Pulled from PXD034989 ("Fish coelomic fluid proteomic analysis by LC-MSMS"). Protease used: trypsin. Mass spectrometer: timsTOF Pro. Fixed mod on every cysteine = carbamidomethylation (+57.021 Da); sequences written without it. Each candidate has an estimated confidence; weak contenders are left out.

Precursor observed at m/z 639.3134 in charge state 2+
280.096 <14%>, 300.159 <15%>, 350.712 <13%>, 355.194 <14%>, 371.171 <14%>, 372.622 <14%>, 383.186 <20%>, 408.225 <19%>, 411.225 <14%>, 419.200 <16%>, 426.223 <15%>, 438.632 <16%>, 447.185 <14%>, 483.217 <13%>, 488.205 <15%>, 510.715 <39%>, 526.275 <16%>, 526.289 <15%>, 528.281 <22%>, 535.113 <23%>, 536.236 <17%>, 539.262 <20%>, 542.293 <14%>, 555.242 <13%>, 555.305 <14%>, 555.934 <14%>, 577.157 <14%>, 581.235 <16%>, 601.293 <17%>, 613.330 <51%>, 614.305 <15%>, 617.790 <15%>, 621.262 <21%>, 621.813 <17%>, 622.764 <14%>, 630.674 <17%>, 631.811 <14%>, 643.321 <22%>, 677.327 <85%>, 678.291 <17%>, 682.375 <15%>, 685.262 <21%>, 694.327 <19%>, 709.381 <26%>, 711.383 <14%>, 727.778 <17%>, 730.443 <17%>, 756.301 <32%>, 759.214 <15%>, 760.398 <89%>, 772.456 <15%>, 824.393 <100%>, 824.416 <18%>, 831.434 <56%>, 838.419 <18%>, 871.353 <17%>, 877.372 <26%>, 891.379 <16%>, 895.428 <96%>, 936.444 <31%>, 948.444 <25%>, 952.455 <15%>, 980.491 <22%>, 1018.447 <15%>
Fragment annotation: 677.327: y7, 824.393: y8 +F, 895.428: y9 +A, 383.186: b4, 601.293: b6 +AF, 355.194: y4-NH3, 542.293: y6-CH4SO, 613.330: y7-CH4SO, 760.398: y8-CH4SO, 831.434: y9-CH4SO
Match: GPDLAFAM(ox)SGPAK, 90%
Modified residues: oxidation on M8
Chemical formula: C56H88N14O18S
Monoisotopic mass: 1276.6122 Da
Explained intensity: 36%
Bonds covered: 3 of 12
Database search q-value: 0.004
Measured neutral mass: 1276.612 Da